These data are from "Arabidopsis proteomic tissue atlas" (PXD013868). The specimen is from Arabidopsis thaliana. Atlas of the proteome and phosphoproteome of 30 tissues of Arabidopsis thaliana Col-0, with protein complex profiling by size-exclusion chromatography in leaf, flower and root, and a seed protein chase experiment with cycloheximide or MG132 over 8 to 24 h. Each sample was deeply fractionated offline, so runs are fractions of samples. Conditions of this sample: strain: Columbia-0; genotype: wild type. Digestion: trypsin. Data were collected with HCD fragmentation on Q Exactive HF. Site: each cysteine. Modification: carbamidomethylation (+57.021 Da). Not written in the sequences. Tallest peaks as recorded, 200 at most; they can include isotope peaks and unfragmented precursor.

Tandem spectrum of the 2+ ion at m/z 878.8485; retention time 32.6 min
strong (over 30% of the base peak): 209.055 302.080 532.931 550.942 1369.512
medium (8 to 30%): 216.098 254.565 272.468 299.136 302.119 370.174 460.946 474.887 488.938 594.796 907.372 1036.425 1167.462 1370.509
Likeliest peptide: NTTASDMESDESAENR (0.90)
Modifications: none | Error: -1.7 ppm | Share of listed intensity explained: 31% | Backbone bonds with an ion: 5 of 15 | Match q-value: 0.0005
Peak labels:
y8: 907.372
y9: 1036.425
y10: 1167.462
y12: 1369.512
b2: 216.098
b3-H2O: 299.136
b4-H2O: 370.174
y12 isotope: 1370.509